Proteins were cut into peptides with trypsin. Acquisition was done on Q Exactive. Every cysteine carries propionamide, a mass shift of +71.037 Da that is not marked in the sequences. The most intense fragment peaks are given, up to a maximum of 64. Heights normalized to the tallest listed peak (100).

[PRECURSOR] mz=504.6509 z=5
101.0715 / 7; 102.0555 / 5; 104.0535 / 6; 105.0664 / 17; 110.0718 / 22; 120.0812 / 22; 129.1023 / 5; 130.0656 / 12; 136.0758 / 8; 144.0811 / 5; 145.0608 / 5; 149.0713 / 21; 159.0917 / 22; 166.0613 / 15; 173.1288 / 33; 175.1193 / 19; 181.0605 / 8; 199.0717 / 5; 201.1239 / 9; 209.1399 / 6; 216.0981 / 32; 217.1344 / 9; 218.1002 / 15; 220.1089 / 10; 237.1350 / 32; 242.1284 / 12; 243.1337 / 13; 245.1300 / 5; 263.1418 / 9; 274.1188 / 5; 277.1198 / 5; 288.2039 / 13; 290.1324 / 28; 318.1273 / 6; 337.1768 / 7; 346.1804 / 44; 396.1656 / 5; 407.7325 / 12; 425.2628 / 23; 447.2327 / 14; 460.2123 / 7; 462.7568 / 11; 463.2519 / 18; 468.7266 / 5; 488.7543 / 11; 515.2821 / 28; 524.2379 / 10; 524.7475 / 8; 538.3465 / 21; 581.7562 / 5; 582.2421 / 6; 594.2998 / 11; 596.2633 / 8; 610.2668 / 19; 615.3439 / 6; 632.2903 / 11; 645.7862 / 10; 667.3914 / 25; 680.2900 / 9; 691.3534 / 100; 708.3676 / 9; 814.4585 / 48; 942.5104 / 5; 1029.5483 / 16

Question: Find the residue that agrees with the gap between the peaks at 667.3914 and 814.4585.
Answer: The gap equals 147.0671 and corresponds to phenylalanine (F), which has a residue mass of 147.0684.

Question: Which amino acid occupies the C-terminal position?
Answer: R = arginine.

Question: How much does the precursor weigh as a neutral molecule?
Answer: Subtract 1.00728 from the m/z and multiply the result by 5: 2518.218 Da.

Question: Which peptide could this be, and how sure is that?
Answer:
1. VHNSGHWTQN[Deamidated]GASISQFELHLR (confident, 98%)

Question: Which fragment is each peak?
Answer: {"101.0715": "imm(Q)", "102.0555": "imm(E)", "110.0718": "imm(H)", "120.0812": "imm(F)", "145.0608": "int SG", "159.0917": "imm(W)", "173.1288": "int SI-CO", "175.1193": "y1", "201.1239": "int SI", "209.1399": "a2", "216.0981": "int SQ", "237.1350": "b2", "243.1337": "int EL", "277.1198": "int FE", "288.2039": "y2", "396.1656": "int HNSG", "407.7325": "y6(2+)", "425.2628": "y3", "460.2123": "b8(2+)", "462.7568": "y7-H2O(2+)", "463.2519": "y7-NH3(2+)", "515.2821": "y8(2+)", "524.2379": "b9(2+)", "538.3465": "y4", "581.7562": "b10(2+)", "610.2668": "b11(2+)", "632.2903": "b6", "645.7862": "b12(2+)", "667.3914": "y5", "680.2900": "b13-H2O(2+)", "814.4585": "y6", "942.5104": "y7", "1029.5483": "y8"}

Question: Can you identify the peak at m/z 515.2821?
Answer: It is y8(2+) at m/z 515.2821: the last 8 residues (SQFELHLR), charge 2+.